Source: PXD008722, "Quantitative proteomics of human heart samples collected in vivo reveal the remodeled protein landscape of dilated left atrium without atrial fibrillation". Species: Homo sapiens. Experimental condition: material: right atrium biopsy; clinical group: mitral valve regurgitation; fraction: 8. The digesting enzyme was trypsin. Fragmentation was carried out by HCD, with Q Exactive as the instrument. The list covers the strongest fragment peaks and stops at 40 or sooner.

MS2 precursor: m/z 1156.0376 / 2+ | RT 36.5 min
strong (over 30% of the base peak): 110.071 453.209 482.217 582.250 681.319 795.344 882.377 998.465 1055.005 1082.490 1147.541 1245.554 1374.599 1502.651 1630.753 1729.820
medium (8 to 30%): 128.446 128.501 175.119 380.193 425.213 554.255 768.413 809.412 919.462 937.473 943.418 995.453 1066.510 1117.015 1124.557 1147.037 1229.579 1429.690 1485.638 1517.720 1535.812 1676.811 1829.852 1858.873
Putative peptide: SDLHEVKQEYSISPTDFC[+57.0215]R
Assignment confidence: firm
Modifications: carbamidomethylation on C18
Chemical formula: C99H151N27O35S
Theoretical neutral mass: 2310.0587 Da
Bonds covered: 14 of 18
Taxon: Homo sapiens
Explained peaks: 110.071 (immonium H) | 175.119 (y1) | 380.193 (LHE internal) | 425.213 (a4) | 453.209 (b4) | 482.217 (y3) | 554.255 (a5) | 582.250 (b5) | 681.319 (b6) | 795.344 (y6) | 809.412 (b7) | 882.377 (y7) | 919.462 (b8-H2O) | 937.473 (b8) | 995.453 (y8) | 998.465 (y16++) | 1055.005 (y17++) | 1066.510 (b9) | 1082.490 (y9) | 1147.037 (p-H2O++) | 1147.541 (p-H2O++ 13C) | 1229.579 (b10) | 1245.554 (y10) | 1374.599 (y11) | 1429.690 (b12) | 1485.638 (y12-NH3) | 1502.651 (y12) | 1630.753 (y13) | 1729.820 (y14) | 1829.852 (b16) | 1858.873 (y15)